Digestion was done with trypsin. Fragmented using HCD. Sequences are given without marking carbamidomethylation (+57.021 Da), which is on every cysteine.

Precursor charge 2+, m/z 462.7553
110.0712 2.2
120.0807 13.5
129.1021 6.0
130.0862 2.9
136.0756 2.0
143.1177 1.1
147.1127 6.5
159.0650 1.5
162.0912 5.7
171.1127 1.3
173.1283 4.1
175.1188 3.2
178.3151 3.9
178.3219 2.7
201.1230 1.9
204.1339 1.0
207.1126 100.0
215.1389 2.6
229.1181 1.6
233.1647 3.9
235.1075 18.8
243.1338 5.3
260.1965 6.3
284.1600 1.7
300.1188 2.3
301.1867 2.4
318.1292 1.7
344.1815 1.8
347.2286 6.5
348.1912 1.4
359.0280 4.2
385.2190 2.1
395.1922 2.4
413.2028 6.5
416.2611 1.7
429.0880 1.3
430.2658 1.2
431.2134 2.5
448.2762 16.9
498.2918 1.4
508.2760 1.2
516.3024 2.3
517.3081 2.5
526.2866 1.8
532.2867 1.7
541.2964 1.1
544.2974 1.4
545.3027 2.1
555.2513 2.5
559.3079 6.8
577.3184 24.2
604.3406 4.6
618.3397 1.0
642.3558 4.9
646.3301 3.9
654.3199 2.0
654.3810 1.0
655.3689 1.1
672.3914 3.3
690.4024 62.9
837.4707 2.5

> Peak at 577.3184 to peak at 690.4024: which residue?
Observed 113.0840, residue mass 113.0841, matched to leucine or isoleucine (L/I).

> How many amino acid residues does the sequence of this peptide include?
Residue count: 8.

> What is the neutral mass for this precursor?
923.496 Da, obtained as 2 × (m/z − 1.00728).

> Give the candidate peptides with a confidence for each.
{"SFLETSLK": 0.99}

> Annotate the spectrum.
{"imm. F": 120.08, "y1-H2O": 129.10, "y1-NH3": 130.09, "y1": 147.11, "SL-CO internal": 173.13, "SL internal": 201.12, "a2": 207.11, "LE-CO internal": 215.14, "b2": 235.11, "LE internal": 243.13, "y2": 260.20, "ETS-H2O internal": 300.12, "ETS internal": 318.13, "LET internal": 344.18, "y3": 347.23, "b3": 348.19, "y4-H2O": 430.27, "LETS internal": 431.21, "y4": 448.28, "y5-H2O": 559.31, "y5": 577.32, "y6-H2O": 672.39, "y6": 690.40, "y7": 837.47}
Apparently also in the isolation window: RIDFNTPELQR (3+, m/z 463.58): y1 175.12, b3 385.22, y3 416.26, b4 532.29, y4 545.30, y5 642.36, b5 646.33